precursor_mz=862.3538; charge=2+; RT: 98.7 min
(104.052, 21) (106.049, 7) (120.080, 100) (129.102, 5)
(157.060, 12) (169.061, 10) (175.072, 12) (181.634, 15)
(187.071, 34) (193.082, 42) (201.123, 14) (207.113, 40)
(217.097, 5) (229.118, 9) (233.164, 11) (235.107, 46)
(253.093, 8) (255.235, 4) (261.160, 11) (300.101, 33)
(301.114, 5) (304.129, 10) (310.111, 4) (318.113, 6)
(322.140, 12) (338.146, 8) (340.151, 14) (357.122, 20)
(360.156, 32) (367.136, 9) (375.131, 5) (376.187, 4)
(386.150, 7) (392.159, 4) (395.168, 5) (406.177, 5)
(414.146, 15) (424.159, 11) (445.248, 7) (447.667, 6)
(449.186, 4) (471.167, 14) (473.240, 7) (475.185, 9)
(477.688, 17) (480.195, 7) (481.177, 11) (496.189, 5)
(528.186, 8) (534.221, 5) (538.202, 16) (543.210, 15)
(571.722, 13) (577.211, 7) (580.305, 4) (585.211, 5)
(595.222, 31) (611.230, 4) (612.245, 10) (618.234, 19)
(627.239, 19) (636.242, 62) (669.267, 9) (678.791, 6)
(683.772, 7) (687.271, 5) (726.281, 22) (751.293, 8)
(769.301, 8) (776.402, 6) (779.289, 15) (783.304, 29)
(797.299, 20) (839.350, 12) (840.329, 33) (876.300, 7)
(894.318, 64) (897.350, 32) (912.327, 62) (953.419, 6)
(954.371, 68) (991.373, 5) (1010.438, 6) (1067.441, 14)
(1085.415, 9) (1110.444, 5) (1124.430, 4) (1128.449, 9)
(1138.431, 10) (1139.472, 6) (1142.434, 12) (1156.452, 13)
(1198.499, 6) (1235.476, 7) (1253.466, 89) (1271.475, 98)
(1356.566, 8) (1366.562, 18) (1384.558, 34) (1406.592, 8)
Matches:
1. EGMGGGGGGHDPFDIFSS [99%]
Precursor mass error: -0.8 ppm | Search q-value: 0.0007 | Order taken from the database: E1-G2, G5-H10, P12-F13
Fragment assignments: y(1)+ at 106.049; y(2)+ at 193.082; y(3)+ at 340.151; y(15)+ at 1406.592; b(2)+ at 187.071; b(3)+ at 318.113; b(4)+ at 375.131; b(10)+ at 797.299; b(11)+ at 912.327; b(13)+ at 1156.452; b(14)+ at 1271.475; b(14)++ at 636.242; b(15)+ at 1384.558; y(2)-H2O+ at 175.072; y(3)-H2O+ at 322.140; b(2)-H2O+ at 169.061; b(3)-H2O+ at 300.101; b(4)-H2O+ at 357.122; b(5)-H2O+ at 414.146; b(6)-H2O+ at 471.167; b(7)-H2O+ at 528.186; b(8)-H2O+ at 585.211; b(10)-H2O+ at 779.289; b(11)-H2O+ at 894.318; b(11)-H2O++ at 447.667; b(12)-H2O+ at 991.373; b(12)-H2O++ at 496.189; b(13)-H2O+ at 1138.431; b(14)-H2O+ at 1253.466; b(14)-H2O++ at 627.239; b(15)-H2O+ at 1366.562; b(15)-H2O++ at 683.772; a(10)+ at 769.301; a(13)+ at 1128.449; a(15)+ at 1356.566; int DI-CO at 201.123; int FS-CO at 207.113; int FS-H2O at 217.097; int DI at 229.118; int IF-CO at 233.164; int FS at 235.107; int HD at 253.093; int IF at 261.160; int DPF at 360.156; int GGHD at 367.136; int FDI at 376.187; int PFDI at 473.240; int DPFD at 475.185; M immonium at 104.052; F immonium at 120.080

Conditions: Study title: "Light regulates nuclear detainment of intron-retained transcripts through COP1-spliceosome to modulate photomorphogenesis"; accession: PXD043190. The sample comes from Arabidopsis thaliana. Experimental condition: genotype: DCS2 overexpression (YFP tag); treatment: immunoprecipitation bait DCS2 (YFP tag). The digestion used trypsin. For these measurements the instrument was Orbitrap Fusion and fragmentation was done by HCD.